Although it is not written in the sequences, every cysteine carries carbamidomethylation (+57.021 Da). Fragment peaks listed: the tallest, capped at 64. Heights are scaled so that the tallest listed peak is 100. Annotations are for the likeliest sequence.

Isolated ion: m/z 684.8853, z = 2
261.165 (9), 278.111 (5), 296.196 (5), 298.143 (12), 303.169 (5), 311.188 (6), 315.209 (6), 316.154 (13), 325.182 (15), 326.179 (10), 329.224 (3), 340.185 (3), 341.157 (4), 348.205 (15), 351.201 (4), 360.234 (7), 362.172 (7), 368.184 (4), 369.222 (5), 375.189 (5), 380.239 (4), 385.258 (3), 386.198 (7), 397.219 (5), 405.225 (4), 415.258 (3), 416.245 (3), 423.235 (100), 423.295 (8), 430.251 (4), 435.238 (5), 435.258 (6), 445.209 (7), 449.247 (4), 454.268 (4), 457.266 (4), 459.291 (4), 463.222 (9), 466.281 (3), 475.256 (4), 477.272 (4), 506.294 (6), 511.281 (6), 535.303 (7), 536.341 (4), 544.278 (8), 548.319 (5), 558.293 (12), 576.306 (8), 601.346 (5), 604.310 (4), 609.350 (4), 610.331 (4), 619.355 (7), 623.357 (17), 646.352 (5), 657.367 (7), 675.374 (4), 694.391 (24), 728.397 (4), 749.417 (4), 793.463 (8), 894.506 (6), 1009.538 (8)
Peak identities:
326.179: y3
423.235: y4
623.357: y6
694.391: y7
793.463: y8
894.506: y9
1009.538: y10
360.234: b3
475.256: b4
576.306: b5
675.374: b6
405.225: y4-H2O
303.169: y6-H2O++
558.293: b5-H2O
657.367: b6-H2O
728.397: b7-H2O
298.143: int. VDT-H2O
316.154: int. VDT
348.205: int. IPH
362.172: int. FVD
435.238: int. SIPH
463.222: int. FVDT
Leading candidate: IFVDTVASIPHIG
How sure: confident, 99%
Other candidates: none
PTMs: none
Chemical formula: C64H101N15O18
Calculated mass: 1367.7449 Da
Error: +8.1 ppm
Bond coverage: 7 of 12
Source protein: Subtilisin-chymotrypsin inhibitor-2A (LOC123440009, A0A8I6W3S9)
Position in protein: 62-74
Measured neutral mass: 1367.756 Da

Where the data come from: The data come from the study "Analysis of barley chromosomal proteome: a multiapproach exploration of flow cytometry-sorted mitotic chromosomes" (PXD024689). The sample comes from Hordeum vulgare. The study characterises the proteome of barley mitotic metaphase chromosomes purified by flow cytometric sorting, testing several nuclease-assisted protein extraction and peptide fractionation protocols. Enrichment of chromosomal proteins was assessed against the original root-tip homogenate and the chromosome-depleted fraction. Sample details: strain: Morex. Proteins were subjected to digestion with trypsin. What were the spectra measured on? maXis.